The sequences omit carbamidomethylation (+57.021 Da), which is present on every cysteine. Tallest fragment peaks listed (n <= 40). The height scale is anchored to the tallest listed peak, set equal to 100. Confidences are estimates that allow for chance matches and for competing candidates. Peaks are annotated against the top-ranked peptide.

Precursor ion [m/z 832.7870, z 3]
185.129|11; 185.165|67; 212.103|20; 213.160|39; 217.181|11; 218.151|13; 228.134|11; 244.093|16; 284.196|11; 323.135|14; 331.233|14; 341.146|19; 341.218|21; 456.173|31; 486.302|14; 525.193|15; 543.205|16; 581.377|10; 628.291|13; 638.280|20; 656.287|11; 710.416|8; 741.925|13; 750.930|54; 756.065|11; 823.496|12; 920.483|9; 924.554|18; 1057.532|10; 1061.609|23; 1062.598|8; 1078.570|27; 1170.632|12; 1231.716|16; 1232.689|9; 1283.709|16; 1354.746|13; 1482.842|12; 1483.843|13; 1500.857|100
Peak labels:
- y2, 218.151
- y3, 331.233
- y5, 581.377
- y6, 710.416
- y7, 823.496
- y8, 924.554
- y9, 1061.609
- y11, 1231.716
- y14, 1500.857
- y14++, 750.930
- y20++, 1078.570
- b2, 213.160
- b3, 341.218
- y14-H2O, 1482.842
- y14-H2O++, 741.925
- a2, 185.165
- int. LA, 185.129
- int. PN, 212.103
- int. VQ, 228.134
- int. NE, 244.093
- int. PNE-H2O, 323.135
- int. PNE, 341.146
- int. PNED, 456.173
- int. PNEDS, 543.205
- int. PNEDSI, 656.287
- y14-H2O isotope, 1483.843
Plausible peptides:
1) LVQPNEDSIPTAGLHTIEHLLAK - 0.99
Elemental formula: C111H182N30O35 | Monoisotopic mass: 2495.3384 Da | Error: +0.3 ppm | Matched intensity: 78% | Backbone bonds with an ion: 11 of 22 | Species: Streptococcus mutans | Measured neutral mass: 2495.339 Da | Residues the ladder does not order: L1-V2, P4-I9, P10-A12, G13-L14, H19-L20, A22-K23

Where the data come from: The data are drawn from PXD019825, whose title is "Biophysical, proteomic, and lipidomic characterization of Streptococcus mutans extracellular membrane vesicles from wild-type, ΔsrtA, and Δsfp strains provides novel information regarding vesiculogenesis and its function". Source species: Streptococcus mutans serotype C. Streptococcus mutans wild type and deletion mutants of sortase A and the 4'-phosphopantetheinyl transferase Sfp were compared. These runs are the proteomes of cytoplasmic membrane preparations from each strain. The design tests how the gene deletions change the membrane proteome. Experimental condition: material: cytoplasmic membrane; medium: Terleckyj defined medium; genotype: wild type. Digestion enzyme: trypsin. These spectra were measured on Q Exactive HF.